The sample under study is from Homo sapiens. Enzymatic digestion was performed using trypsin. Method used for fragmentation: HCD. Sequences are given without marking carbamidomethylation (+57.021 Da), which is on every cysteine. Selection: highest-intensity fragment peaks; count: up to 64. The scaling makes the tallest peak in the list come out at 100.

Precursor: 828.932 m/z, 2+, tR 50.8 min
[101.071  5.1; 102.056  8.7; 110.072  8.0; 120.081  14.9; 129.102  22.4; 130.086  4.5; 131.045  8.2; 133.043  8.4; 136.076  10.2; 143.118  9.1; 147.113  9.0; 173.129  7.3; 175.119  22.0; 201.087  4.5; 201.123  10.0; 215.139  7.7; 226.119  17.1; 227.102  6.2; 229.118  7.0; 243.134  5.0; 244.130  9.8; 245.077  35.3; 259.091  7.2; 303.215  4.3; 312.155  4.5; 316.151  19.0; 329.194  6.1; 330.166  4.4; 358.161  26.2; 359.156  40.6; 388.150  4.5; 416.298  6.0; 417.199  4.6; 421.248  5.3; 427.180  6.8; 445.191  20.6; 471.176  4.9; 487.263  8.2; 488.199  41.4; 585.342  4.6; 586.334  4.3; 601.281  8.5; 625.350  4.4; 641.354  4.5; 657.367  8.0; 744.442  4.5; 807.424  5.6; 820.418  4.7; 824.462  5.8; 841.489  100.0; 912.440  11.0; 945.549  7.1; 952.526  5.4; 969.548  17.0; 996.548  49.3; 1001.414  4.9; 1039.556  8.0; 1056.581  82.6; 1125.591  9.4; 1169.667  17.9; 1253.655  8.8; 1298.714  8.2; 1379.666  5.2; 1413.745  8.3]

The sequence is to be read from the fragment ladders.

The neutral mass is 1655.849 Da for the 2+ precursor at m/z 828.932.

The y ladder begins at 19.018 (water plus a proton) and is read from the C-terminus:
y1 175.119: +156.101 = R
y2 303.215: +128.096 = K
y3 416.298: +113.083 = L/I
y? 744.442: +328.144 = a gap, left open
y? 841.489: +97.047 = P
y? 969.548: +128.059 = Q
y? 1056.581: +87.033 = S
y? 1169.667: +113.086 = L/I
y? 1298.714: +129.047 = E
y? 1413.745: +115.031 = D
End of the y ladder to MH+: 243.11 = possibly D + K, or G + W (order not shown)

b ladder from the N-terminus, baseline proton = 1.007:
b1 131.045: +130.038 = S with the terminal +43.01
b2 244.130: +113.085 = L/I
b3 359.156: +115.026 = D
b4 488.199: +129.043 = E
b5 601.281: +113.082 = L/I

So far the sequence reads (carb)-SLDELSQP[328.144]LKR, with masses in place of the unread parts. L = Leu or Ile.

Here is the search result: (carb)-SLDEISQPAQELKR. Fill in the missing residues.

328.144 = AQE (calculated 328.138)
Its calculated mass is 1655.848 Da, and the precursor gives 1655.849.

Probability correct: 99%
Peak identities: y1 = 175.119, y2 = 303.215, y3 = 416.298, y6 = 744.442, y7 = 841.489, y7 2+ = 421.248, y8 = 969.548, y9 = 1056.581, y10 = 1169.667, y10 2+ = 585.342, y11 = 1298.714, y12 = 1413.745, b1 = 131.045, b2 = 244.130, b3 = 359.156, b4 = 488.199, b5 = 601.281, y7-NH3 = 824.462, y8-NH3 = 952.526, y9-NH3 = 1039.556, b2-H2O = 226.119, prec-NH3 2+ = 820.418, IS-CO internal = 173.129, IS internal = 201.123, EI-CO internal = 215.139, LD internal = 229.118, EI internal = 243.134, DE internal = 245.077, EIS-H2O internal = 312.155, EIS internal = 330.166, LDE internal = 358.161, DEIS internal = 445.191, imm. Q = 101.071, imm. E = 102.056